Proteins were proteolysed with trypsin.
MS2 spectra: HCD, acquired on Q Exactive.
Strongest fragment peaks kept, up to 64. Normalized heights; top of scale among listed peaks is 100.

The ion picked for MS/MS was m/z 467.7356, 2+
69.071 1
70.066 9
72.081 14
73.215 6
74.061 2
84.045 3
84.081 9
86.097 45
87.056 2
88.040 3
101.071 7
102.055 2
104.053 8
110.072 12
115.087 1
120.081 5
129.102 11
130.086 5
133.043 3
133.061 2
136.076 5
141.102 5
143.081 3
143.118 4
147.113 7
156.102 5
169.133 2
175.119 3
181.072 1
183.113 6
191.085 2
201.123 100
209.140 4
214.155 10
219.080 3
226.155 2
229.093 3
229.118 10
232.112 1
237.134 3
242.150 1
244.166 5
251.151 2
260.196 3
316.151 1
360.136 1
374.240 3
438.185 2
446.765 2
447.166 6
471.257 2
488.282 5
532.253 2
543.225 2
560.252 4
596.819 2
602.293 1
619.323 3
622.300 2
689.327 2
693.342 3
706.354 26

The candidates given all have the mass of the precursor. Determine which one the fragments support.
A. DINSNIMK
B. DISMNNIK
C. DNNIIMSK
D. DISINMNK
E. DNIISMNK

The peptide is DISMNNIK (B). Matched b and y fragment ions: 3 for A, 8 for B, 1 for C, 5 for D and 1 for E.

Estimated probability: 0.99
What each peak is: 84.081 -> imm(K-NH3) | 86.097 -> imm(L/I) | 87.056 -> imm(N) | 88.040 -> a1 | 104.053 -> imm(M) | 129.102 -> y1-H2O | 130.086 -> y1-NH3 | 147.113 -> y1 | 191.085 -> int(SM-CO) | 201.123 -> a2 | 219.080 -> int(SM) | 229.093 -> int(NN) | 229.118 -> b2 | 260.196 -> y2 | 316.151 -> b3 | 360.136 -> int(MNN) | 374.240 -> y3 | 447.166 -> int(SMNN) | 471.257 -> y4-NH3 | 488.282 -> y4 | 543.225 -> b5-H2O | 602.293 -> y5-NH3 | 619.323 -> y5 | 689.327 -> y6-NH3 | 706.354 -> y6